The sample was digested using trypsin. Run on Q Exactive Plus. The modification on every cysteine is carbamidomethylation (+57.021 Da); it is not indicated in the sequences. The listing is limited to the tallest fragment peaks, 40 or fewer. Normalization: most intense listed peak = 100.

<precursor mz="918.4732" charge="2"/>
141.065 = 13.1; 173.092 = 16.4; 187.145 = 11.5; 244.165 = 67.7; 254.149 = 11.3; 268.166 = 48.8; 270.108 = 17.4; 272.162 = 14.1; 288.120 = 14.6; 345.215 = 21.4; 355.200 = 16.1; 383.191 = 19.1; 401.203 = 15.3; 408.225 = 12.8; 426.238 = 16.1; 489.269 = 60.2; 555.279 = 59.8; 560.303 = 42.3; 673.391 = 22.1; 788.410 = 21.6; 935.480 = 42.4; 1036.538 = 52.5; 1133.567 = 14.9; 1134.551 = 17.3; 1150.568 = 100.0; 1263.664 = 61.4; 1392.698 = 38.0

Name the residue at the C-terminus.
Lysine, K.

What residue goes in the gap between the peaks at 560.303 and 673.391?
Peak-to-peak difference 113.088; matches leucine or isoleucine (L/I), residue mass 113.084.

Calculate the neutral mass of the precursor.
The value is 1834.932 Da, the product of (m/z − 1.00728) and 2.

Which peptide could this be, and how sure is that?
1) ATLGTELNTFDLAGSTPK (99%)

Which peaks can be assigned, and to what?
b2 at 173.092, y2 at 244.165, internal TLG-H2O at 254.149, b3-H2O at 268.166, internal GTE-H2O at 270.108, internal TLG at 272.162, internal GTE at 288.120, y3 at 345.215, internal LGTE at 401.203, b5-H2O at 426.238, y5 at 489.269, b6-H2O at 555.279, y6 at 560.303, y7 at 673.391, y8 at 788.410, y9 at 935.480, y10 at 1036.538, y11-NH3 at 1133.567, y11 at 1150.568, y12 at 1263.664, y13 at 1392.698

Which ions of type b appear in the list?
b2.

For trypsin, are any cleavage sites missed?
The peptide contains none.

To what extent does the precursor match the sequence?
Expected m/z 918.4729; deviation +0.3 ppm.